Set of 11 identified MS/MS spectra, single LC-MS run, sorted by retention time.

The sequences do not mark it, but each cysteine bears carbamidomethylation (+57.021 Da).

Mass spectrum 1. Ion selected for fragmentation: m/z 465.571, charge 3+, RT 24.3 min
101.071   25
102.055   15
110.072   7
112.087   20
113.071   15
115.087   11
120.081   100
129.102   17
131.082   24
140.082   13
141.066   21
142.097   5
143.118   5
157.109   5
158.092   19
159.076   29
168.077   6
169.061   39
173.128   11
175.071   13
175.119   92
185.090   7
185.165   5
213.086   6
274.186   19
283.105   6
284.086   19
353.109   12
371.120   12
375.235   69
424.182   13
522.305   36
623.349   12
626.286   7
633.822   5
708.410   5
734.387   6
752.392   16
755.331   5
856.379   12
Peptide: QGDSVRETFTVR
Match probability: 99%
Could also be: nothing close
Fragment matches:
| m/z | ion |
|---|---|
| 101.07 | a1 |
| 102.06 | imm E |
| 112.09 | imm R-NH3 |
| 120.08 | imm F |
| 157.11 | y1-H2O |
| 158.09 | a2 |
| 168.08 | b2-H2O |
| 169.06 | b2-NH3 |
| 175.12 | y1 |
| 274.19 | y2 |
| 283.11 | b3-H2O |
| 284.09 | b3-NH3 |
| 371.12 | b4-NH3 |
| 375.24 | y3 |
| 522.31 | y4 |
| 623.35 | y5 |
| 626.29 | b6-NH3 |
| 633.82 | y11++ |
| 734.39 | y6-H2O |
| 752.39 | y6 |
| 755.33 | b7-NH3 |
| 856.38 | b8-NH3 |

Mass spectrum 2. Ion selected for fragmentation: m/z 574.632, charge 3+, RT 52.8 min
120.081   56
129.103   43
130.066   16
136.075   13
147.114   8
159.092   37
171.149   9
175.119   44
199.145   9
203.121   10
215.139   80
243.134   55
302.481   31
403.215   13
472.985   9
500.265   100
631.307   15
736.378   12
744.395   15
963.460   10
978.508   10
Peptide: LEVLRDHDLMPPMR
Match probability: 90%
Could also be: nothing close
Fragment matches:
| m/z | ion |
|---|---|
| 175.12 | y1 |
| 215.14 | a2 |
| 243.13 | b2 |
| 403.22 | y3 |
| 500.27 | y4 |
| 631.31 | y5 |
| 744.40 | y6 |
| 978.51 | b8 |

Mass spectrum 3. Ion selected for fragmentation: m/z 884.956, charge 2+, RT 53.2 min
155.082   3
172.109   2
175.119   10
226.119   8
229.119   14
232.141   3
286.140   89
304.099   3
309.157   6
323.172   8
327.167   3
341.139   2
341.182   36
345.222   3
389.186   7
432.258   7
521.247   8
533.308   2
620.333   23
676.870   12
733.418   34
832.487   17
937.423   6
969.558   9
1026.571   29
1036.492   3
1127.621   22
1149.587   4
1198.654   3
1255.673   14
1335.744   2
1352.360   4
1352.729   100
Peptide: IDGMPGATGHVLSTSLGR
Match probability: 99%
Could also be: nothing close
Fragment matches:
| m/z | ion |
|---|---|
| 155.08 | int PG |
| 175.12 | y1 |
| 226.12 | int PGA |
| 229.12 | b2 |
| 232.14 | y2 |
| 286.14 | b3 |
| 304.10 | int DGM |
| 327.17 | int PGAT |
| 345.22 | y3 |
| 432.26 | y4 |
| 521.25 | int PGATGH |
| 533.31 | y5 |
| 620.33 | y6 |
| 676.87 | y14++ |
| 733.42 | y7 |
| 832.49 | y8 |
| 937.42 | b10 |
| 969.56 | y9 |
| 1026.57 | y10 |
| 1036.49 | b11 |
| 1127.62 | y11 |
| 1149.59 | b12 |
| 1198.65 | y12 |
| 1255.67 | y13 |
| 1352.73 | y14 |

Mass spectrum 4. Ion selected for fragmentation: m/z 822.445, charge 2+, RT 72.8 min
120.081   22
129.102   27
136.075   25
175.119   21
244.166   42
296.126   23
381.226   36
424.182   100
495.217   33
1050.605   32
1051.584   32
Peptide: [Gln->pyro-Glu]-QPSAGAVNEILTVHPK
Match probability: 90%
Could also be: nothing close
Fragment matches:
| m/z | ion |
|---|---|
| 129.10 | y1-H2O |
| 244.17 | y2 |
| 296.13 | b3 |
| 381.23 | y3 |
| 424.18 | b5 |
| 495.22 | b6 |
| 1050.61 | y9 |

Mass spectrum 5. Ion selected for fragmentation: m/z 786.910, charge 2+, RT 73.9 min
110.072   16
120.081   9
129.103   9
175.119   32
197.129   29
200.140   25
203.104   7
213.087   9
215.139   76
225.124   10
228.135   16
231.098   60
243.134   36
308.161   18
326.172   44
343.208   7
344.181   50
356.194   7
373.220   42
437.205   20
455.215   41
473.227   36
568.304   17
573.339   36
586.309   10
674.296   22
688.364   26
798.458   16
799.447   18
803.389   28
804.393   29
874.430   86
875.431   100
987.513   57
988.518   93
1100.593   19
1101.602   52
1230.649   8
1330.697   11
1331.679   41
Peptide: EITELIADDSLPTR
Match probability: 99%
Could also be: nothing close
Fragment matches:
| m/z | ion |
|---|---|
| 175.12 | y1 |
| 203.10 | int TE-CO |
| 213.09 | int TE-H2O |
| 215.14 | a2 |
| 225.12 | b2-H2O |
| 231.10 | int TE |
| 243.13 | b2 |
| 326.17 | b3-H2O |
| 344.18 | b3 |
| 356.19 | y3-NH3 |
| 373.22 | y3 |
| 455.22 | b4-H2O |
| 473.23 | b4 |
| 568.30 | b5-H2O |
| 573.34 | y5 |
| 586.31 | b5 |
| 688.36 | y6 |
| 803.39 | y7 |
| 804.39 | y7 iso1 |
| 874.43 | y8 |
| 987.51 | y9 |
| 1100.59 | y10 |
| 1330.70 | y12 |

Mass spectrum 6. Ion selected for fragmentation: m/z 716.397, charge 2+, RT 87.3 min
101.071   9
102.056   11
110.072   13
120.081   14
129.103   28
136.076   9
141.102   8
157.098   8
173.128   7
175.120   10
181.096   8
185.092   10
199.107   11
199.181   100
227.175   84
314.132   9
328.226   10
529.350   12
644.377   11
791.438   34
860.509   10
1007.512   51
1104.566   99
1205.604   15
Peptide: LLTPSEFDVLAAR
Match probability: 99%
Could also be: nothing close
Fragment matches:
| m/z | ion |
|---|---|
| 102.06 | imm E |
| 120.08 | imm F |
| 157.10 | int PS-CO |
| 175.12 | y1 |
| 181.10 | int TP-H2O |
| 185.09 | int PS |
| 199.11 | int TP |
| 199.18 | a2 |
| 227.18 | b2 |
| 314.13 | int PSE |
| 328.23 | b3 |
| 529.35 | y5 |
| 644.38 | y6 |
| 791.44 | y7 |
| 1007.51 | y9 |
| 1104.57 | y10 |
| 1205.60 | y11 |

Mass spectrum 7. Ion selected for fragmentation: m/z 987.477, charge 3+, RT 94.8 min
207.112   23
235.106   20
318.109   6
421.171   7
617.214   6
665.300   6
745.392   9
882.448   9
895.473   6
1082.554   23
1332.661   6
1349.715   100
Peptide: AYADMLAEQFDDAGIPAVSLHGDLNQAK
Match probability: 90%
Could also be: nothing close
Fragment matches:
| m/z | ion |
|---|---|
| 207.11 | a2 |
| 235.11 | b2 |
| 318.11 | int ADM |
| 421.17 | b4 |
| 665.30 | b6 |
| 745.39 | y7 |
| 882.45 | y8 |
| 1082.55 | y10 |
| 1349.72 | y13 |

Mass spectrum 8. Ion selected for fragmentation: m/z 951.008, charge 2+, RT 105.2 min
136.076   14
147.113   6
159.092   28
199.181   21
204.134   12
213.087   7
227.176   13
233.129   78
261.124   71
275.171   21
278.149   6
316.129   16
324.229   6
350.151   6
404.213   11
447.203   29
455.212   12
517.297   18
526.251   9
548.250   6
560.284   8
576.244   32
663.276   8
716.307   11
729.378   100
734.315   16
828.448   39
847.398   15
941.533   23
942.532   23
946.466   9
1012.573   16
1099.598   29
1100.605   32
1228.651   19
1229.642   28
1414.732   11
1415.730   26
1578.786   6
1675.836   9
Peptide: LLPYWESAIVPDLEAGK
Match probability: 99%
Could also be: nothing close
Fragment matches:
| m/z | ion |
|---|---|
| 136.08 | imm Y |
| 147.11 | y1 |
| 159.09 | imm W |
| 199.18 | a2 |
| 204.13 | y2 |
| 213.09 | int PD |
| 227.18 | b2 |
| 233.13 | int PY-CO |
| 261.12 | int PY |
| 275.17 | y3 |
| 316.13 | int WE |
| 324.23 | b3 |
| 350.15 | int YW |
| 404.21 | y4 |
| 447.20 | int PYW |
| 455.21 | int PDLE |
| 517.30 | y5 |
| 526.25 | int PDLEA |
| 560.28 | int LPYW |
| 576.24 | int PYWE |
| 663.28 | int PYWES |
| 729.38 | y7 |
| 734.32 | int PYWESA |
| 828.45 | y8 |
| 941.53 | y9 |
| 942.53 | y9 iso1 |
| 1012.57 | y10 |
| 1099.60 | y11 |
| 1100.61 | y11 iso1 |
| 1228.65 | y12 |
| 1414.73 | y13 |

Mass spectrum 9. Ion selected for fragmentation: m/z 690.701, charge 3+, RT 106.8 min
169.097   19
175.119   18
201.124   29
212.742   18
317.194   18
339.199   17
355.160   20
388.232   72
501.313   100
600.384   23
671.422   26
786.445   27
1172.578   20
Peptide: IGPAPAADSYLDIDAVIAAAR
Match probability: 90%
Could also be: nothing close
Fragment matches:
| m/z | ion |
|---|---|
| 169.10 | int PA |
| 175.12 | y1 |
| 317.19 | y3 |
| 339.20 | b4 |
| 355.16 | int PAAD |
| 388.23 | y4 |
| 501.31 | y5 |
| 600.38 | y6 |
| 671.42 | y7 |
| 786.45 | y8 |

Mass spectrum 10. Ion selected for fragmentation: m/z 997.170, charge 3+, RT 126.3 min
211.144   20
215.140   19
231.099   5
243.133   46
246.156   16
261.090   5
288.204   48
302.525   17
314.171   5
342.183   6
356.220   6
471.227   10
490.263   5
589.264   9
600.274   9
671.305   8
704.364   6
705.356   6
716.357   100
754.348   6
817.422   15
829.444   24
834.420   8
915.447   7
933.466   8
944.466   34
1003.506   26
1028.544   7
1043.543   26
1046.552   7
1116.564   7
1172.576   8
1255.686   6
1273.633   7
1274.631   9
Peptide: QTSFAAVEVIPLMEEATEVDIPESDIR
Match probability: 90%
Could also be: nothing close
Fragment matches:
| m/z | ion |
|---|---|
| 211.14 | int IP |
| 231.10 | int TE |
| 261.09 | int ME |
| 288.20 | y2 |
| 342.18 | int PLM |
| 471.23 | int PLME |
| 490.26 | y4 |
| 589.26 | b6-NH3 |
| 600.27 | int PLMEE |
| 671.31 | int PLMEEA |
| 705.36 | b7 |
| 716.36 | y6 |
| 829.44 | y7 |
| 915.45 | b9-H2O |
| 933.47 | b9 |
| 944.47 | y8 |
| 1028.54 | b10-H2O |
| 1043.54 | y9 |
| 1046.55 | b10 |
| 1172.58 | y10 |
| 1273.63 | y11 |
| 1274.63 | y11 iso1 |

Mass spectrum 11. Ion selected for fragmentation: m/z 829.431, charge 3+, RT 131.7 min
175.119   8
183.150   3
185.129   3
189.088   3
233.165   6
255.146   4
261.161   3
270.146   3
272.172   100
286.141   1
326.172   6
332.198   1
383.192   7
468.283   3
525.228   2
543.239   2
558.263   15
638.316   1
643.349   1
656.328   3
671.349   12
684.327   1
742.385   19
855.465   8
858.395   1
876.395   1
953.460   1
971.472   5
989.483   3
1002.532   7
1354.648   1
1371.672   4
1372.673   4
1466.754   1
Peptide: STVDGTLSDLPLDGLFIAIGNDPR
Match probability: 90%
Could also be: nothing close
Fragment matches:
| m/z | ion |
|---|---|
| 175.12 | y1 |
| 185.13 | int IA |
| 189.09 | b2 |
| 233.17 | int LF-CO |
| 255.15 | y2-NH3 |
| 261.16 | int LF |
| 270.15 | b3-H2O |
| 272.17 | y2 |
| 286.14 | int LDG |
| 326.17 | int DLP |
| 332.20 | int FIA |
| 383.19 | int PLDG |
| 543.24 | b6-H2O |
| 558.26 | y5 |
| 643.35 | int PLDGLF |
| 656.33 | b7-H2O |
| 671.35 | y6 |
| 742.39 | y7 |
| 855.47 | y8 |
| 858.40 | b9-H2O |
| 876.40 | b9 |
| 971.47 | b10-H2O |
| 989.48 | b10 |
| 1002.53 | y9 |
| 1371.67 | b14 |
| 1372.67 | b14 iso1 |
| 1466.75 | b15-H2O |

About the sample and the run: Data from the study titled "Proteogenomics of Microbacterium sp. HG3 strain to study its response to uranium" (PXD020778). Derived from Microbacterium sp. Sample conditions: strain: HG3. Digestion: trypsin. The experiment used Q Exactive HF as its mass spectrometer.